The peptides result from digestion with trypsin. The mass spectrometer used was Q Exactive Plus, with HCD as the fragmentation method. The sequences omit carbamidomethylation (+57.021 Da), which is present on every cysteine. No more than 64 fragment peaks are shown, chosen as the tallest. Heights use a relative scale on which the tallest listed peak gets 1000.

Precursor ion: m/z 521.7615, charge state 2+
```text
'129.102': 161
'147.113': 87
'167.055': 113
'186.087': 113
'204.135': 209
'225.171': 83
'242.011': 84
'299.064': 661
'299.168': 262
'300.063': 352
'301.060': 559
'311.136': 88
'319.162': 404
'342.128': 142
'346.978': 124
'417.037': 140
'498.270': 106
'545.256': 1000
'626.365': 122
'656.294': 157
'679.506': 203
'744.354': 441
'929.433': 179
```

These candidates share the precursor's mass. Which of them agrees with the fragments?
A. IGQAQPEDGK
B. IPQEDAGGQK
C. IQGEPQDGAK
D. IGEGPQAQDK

IGQAQPEDGK, choice A. Matched b and y fragment ions: 8 for A, 2 for B, 4 for C and 2 for D.

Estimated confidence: secure
Peak annotations:
- y1-H2O, 129.102
- y1, 147.113
- int GQ, 186.087
- y2, 204.135
- b3, 299.168
- y3, 319.162
- int PED, 342.128
- b5, 498.270
- y5, 545.256
- y6-NH3, 656.294
- y7, 744.354
- y9, 929.433